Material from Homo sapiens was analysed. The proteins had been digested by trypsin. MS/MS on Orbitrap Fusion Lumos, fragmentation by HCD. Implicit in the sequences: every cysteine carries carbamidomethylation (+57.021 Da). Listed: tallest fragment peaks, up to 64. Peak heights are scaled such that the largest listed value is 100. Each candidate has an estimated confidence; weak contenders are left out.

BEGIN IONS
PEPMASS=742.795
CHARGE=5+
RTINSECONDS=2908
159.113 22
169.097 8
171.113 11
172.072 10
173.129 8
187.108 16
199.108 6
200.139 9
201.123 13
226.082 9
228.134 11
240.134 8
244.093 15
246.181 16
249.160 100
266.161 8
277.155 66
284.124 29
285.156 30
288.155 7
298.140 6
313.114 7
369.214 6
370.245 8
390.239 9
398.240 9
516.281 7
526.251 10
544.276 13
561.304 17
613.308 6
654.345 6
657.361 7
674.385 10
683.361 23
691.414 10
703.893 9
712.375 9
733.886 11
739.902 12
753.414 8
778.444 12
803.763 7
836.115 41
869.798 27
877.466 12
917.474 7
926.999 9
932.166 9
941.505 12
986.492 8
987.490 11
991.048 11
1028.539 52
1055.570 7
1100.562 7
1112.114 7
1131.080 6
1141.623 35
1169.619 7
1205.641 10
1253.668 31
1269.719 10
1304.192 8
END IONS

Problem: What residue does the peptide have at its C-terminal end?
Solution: K, lysine.

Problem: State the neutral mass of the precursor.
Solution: Taking the proton mass 1.00728 off the m/z and then multiplying by 5 gives 3708.939 Da.

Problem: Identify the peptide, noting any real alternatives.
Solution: LYIGNLNESVTPADLEKVFAEHKISYSGQFLVK (prob. 99%)

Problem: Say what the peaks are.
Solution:
159.113	int(SV-CO)
169.097	int(PA)
171.113	int(IG)
172.072	int(GN)
173.129	int(VT-CO)
187.108	int(SV)
199.108	int(TP)
200.139	int(NL-CO)
201.123	int(VT)
226.082	int(NE-H2O)
228.134	int(NL)
244.093	int(NE)
246.181	y2
249.160	a2
266.161	int(HK)
277.155	b2
284.124	int(PAD)
285.156	int(IGN)
288.155	int(SVT)
369.214	int(VTPA)
390.239	b3
398.240	int(IGNL)
526.251	int(PADLE)
544.276	b5-NH3
561.304	b5
654.345	int(PADLEK)
657.361	b6-NH3
674.385	b6
691.414	y6
703.893	y12^2+
778.444	y7
803.763	y21^3+
836.115	y22^3+
869.798	y23^3+
877.466	y15^2+
917.474	b8
926.999	y16^2+
941.505	y8
986.492	b9-H2O
991.048	y17^2+
1028.539	y9
1055.570	y18^2+
1112.114	y19^2+
1141.623	y10
1169.619	y20^2+
1253.668	y22^2+
1269.719	y11
1304.192	y23^2+

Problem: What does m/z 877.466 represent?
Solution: That peak, m/z 877.466, is y15^2+: the last 15 residues (FAEHKISYSGQFLVK), charge 2+.